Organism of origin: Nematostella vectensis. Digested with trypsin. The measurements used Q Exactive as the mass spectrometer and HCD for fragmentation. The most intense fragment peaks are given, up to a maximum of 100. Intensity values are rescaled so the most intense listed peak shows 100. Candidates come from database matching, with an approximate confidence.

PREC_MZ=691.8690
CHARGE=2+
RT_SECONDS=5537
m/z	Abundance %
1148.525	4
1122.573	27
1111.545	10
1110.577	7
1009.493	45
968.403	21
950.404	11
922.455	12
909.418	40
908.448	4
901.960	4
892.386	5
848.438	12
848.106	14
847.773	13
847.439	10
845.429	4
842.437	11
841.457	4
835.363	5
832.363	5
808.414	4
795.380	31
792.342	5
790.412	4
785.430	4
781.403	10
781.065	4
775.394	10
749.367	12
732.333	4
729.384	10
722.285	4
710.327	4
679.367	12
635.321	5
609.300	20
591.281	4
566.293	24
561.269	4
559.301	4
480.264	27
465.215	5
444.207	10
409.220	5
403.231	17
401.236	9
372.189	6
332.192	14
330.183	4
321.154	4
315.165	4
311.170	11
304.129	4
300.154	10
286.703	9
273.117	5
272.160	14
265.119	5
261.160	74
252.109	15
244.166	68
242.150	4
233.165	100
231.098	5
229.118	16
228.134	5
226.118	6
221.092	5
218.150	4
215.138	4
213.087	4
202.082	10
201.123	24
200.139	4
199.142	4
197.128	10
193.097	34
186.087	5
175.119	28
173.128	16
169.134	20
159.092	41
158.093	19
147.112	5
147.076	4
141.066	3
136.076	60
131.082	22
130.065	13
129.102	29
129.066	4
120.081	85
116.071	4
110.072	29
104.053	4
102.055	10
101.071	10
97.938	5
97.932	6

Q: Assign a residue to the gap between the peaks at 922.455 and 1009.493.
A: The gap is 87.038, which matches serine (S), residue mass 87.032.

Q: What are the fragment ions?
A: y(1) = 147.11; y(2) = 218.15; y(3) = 332.19; y(4) = 403.23; y(5) = 566.29; y(6) = 679.37; y(8) = 922.46; y(9) = 1009.49; y(10) = 1122.57; b(2) = 261.16; y(1)-H2O = 129.10; y(2)-H2O = 200.14; y(2)-NH3 = 201.12; y(3)-NH3 = 315.17; y(7)-NH3 = 790.41; a(2) = 233.17; int ISDQ = 444.21; imm. Q = 101.07; imm. F = 120.08; imm. Y = 136.08

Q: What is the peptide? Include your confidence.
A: FLISDQLYANAK
Confidence: very strong

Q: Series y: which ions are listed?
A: y1, y2, y3, y4, y5, y6, y8, y9 and y10.